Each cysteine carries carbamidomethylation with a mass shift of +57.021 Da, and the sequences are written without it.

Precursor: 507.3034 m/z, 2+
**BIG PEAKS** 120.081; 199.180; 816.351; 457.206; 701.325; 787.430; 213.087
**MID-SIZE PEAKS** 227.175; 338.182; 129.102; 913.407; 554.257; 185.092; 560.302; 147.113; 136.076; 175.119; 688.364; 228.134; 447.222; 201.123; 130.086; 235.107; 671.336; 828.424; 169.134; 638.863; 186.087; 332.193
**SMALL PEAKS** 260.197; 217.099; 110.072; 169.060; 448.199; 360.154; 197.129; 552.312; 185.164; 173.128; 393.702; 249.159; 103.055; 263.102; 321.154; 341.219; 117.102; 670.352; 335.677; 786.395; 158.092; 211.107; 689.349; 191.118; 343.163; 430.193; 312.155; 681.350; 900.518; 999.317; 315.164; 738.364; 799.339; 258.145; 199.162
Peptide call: LIVQIDNAK
Estimated confidence: high
PTMs: none | Precursor error: +0.5 ppm | Matched intensity: 33% | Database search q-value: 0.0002 | Precursor neutral mass: 1012.592 Da | Order not shown by the fragments: N7-A8
Peaks accounted for: 147.113 = y1 | 332.193 = y3 | 447.222 = y4 | 560.302 = y5 | 688.364 = y6 | 787.430 = y7 | 900.518 = y8 | 227.175 = b2 | 129.102 = y1-H2O | 130.086 = y1-NH3 | 201.123 = y2-NH3 | 315.164 = y3-NH3 | 430.193 = y4-NH3 | 670.352 = y6-H2O | 671.336 = y6-NH3 | 335.677 = y6-H2O++ | 199.180 = a2 | 341.219 = internal IVQ | 343.163 = internal IDN
Probable second peptide in the scan: VPDFSEYR, 2+, precursor 506.74. Ions: 175.119 = y1 | 197.129 = b2 | 312.155 = b3 | 338.182 = y2 | 554.257 = y4 | 701.325 = y5 | 816.351 = y6 | 913.407 = y7

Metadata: The sample was prepared from Homo sapiens. Sample conditions: material: tumor tissue; clinical group: adamantinomatous craniopharyngioma. Protease: trypsin. Instrument used: Q Exactive Plus. Fragmentation used: HCD.